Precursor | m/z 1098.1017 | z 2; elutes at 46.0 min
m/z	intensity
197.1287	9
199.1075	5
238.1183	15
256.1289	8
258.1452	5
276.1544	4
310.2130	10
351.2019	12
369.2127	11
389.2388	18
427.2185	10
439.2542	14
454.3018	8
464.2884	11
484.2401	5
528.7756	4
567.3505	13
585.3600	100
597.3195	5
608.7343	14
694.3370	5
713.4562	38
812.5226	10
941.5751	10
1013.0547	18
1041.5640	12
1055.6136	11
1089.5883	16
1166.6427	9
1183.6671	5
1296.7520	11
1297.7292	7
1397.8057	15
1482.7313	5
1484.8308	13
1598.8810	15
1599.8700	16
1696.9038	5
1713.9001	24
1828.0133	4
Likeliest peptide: IGPTLDNSTLQNEVKPVLEK
Conf.: high, 99%
PTMs: none; Calculated mass: 2194.1845 Da; Error: +2.0 ppm; Matched intensity: 88%; Cleavages seen: 16 of 19; Stretches of unproven order: P3-T4, P16-V17, E19-K20
Fragment assignments: y2 = 276.1544, y3 = 389.2388, y5 = 585.3600, y6 = 713.4562, y7 = 812.5226, y8 = 941.5751, y9 = 1055.6136, y10 = 1183.6671, y11 = 1296.7520, y12 = 1397.8057, y13 = 1484.8308, y14 = 1598.8810, y15 = 1713.9001, y18++ = 1013.0547, y19++ = 1041.5640, b4 = 369.2127, b6 = 597.3195, b14 = 1482.7313, y2-H2O = 258.1452, y5-H2O = 567.3505, y10-NH3 = 1166.6427, b4-H2O = 351.2019, b5-H2O = 464.2884, b7-NH3 = 694.3370, precursor-NH3++ = 1089.5883, internal PV = 197.1287, internal PT = 199.1075, internal GPT-H2O = 238.1183, internal GPT = 256.1289, internal PVL = 310.2130, internal PTLD = 427.2185, internal PVLE = 439.2542

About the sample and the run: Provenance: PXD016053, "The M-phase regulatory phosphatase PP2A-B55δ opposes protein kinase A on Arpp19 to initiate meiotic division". The sample was taken from Xenopus laevis. Cleavage enzyme: trypsin. Instrument of acquisition: Q Exactive Plus.